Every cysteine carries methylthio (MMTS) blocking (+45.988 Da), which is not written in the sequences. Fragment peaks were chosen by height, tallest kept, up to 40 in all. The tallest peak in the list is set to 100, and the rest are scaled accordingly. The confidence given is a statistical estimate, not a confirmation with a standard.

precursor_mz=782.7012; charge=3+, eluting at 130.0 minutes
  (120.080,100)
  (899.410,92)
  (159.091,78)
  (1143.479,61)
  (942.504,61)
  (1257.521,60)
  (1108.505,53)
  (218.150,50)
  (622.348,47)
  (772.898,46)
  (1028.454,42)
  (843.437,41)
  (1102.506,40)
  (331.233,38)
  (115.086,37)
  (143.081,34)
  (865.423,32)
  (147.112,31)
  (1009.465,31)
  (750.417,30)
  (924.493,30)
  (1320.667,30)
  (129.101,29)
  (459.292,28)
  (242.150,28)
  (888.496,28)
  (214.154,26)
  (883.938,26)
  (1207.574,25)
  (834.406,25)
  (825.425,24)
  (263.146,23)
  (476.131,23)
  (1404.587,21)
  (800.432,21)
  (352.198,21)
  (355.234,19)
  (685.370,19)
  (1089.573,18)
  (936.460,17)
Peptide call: AAWDKLGTVFNDECQYQLAK 99%
Molecular formula: C104H156N26O32S2
Monoisotopic mass: 2345.0820 Da
Precursor neutral mass: 2345.082 Da
Stretches of unproven order: D4-L6, G7-T8
Fragment assignments: a2 115.09 | Imm-F 120.08 | y1-H2O 129.10 | b2 143.08 | y1 147.11 | Imm-W 159.09 | int QL-CO 214.15 | y2 218.15 | int QL 242.15 | y3 331.23 | y4 459.29 | y5 622.35 | b6 685.37 | y6 750.42 | b8-H2O 825.43 | b8 843.44 | y7 899.41 | b9-H2O 924.49 | b9 942.50 | y17^2 1009.47 | y8 1028.45 | b10 1089.57 | y18^2 1102.51 | y9 1143.48 | y10 1257.52 | y11 1404.59

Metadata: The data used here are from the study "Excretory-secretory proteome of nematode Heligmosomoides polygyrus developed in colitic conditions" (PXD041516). This one is from Heligmosomoides polygyrus bakeri. Recorded for this sample: material: excretory-secretory products; time: L4 stage (6 days post infection). Enzymatic digestion was performed using trypsin. For these measurements the instrument was LTQ Orbitrap Elite.